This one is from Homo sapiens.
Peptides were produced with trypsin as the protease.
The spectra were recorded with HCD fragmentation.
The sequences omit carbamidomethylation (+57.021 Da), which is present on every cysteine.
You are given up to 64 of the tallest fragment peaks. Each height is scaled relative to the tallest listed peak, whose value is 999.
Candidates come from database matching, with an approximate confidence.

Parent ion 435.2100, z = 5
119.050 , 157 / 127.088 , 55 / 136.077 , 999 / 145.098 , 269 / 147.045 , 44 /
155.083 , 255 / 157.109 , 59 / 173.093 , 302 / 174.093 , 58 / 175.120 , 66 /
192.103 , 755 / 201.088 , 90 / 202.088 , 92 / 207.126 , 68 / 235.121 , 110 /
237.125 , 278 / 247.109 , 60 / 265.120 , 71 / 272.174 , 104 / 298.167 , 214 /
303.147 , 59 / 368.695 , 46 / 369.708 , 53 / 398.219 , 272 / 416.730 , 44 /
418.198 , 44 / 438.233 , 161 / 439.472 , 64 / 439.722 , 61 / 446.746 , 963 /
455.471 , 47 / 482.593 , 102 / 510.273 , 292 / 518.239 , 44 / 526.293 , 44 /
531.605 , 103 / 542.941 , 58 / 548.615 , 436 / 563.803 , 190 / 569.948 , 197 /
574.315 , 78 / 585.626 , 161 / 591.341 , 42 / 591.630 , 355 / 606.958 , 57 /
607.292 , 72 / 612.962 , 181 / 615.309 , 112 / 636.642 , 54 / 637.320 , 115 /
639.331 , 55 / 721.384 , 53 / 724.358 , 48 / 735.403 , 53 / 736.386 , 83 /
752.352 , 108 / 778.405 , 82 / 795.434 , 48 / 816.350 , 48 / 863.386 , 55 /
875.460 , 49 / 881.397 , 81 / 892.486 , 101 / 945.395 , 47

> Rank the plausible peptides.
YTAEDM(ox)YRPHPGFYRPR [high, 99%]

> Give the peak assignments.
175.120 -> y1, 272.174 -> y2, 591.341 -> y4, 369.708 -> y5++, 795.434 -> y6, 398.219 -> y6++, 892.486 -> y7, 446.746 -> y7++, 298.167 -> y7+++, 563.803 -> y9++, 482.593 -> y11+++, 531.605 -> y12+++, 569.948 -> y13+++, 612.962 -> y14+++, 636.642 -> y15+++, 265.120 -> b2, 157.109 -> y1-H2O, 574.315 -> y4-NH3, 721.384 -> y5-NH3, 778.405 -> y6-NH3, 875.460 -> y7-NH3, 438.233 -> y7-NH3++, 247.109 -> b2-H2O, 237.125 -> a2, 127.088 -> internal PG-CO, 145.098 -> internal TA-CO, 155.083 -> internal PG, 173.093 -> internal TA, 201.088 -> internal AE, 207.126 -> internal PH-CO, 235.121 -> internal PH, 136.077 -> imm Y

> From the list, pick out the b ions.
b2.

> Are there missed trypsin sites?
Missed cleavages: none.

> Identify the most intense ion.
Peak at m/z 136.077, assigned imm Y: the immonium ion of tyrosine.